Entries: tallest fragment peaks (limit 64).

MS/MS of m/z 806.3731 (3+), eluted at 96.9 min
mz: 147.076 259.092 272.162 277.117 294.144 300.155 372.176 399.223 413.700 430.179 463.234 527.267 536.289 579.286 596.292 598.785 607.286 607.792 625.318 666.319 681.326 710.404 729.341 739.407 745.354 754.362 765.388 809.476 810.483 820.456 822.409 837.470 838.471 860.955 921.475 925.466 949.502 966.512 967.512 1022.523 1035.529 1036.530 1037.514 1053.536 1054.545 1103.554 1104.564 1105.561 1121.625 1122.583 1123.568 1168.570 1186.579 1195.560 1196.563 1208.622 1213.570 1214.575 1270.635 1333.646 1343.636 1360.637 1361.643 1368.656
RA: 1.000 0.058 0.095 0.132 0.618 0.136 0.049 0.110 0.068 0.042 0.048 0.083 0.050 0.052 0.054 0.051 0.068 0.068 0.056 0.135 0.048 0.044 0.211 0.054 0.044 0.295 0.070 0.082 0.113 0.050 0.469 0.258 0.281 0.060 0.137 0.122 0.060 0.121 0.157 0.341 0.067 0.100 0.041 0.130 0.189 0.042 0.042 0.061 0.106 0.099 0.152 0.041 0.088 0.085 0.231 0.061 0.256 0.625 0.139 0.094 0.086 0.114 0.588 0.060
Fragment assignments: nothing assigned
Proposed peptide: no confident match

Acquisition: Organism(s): Arabidopsis thaliana. Digestion: trypsin.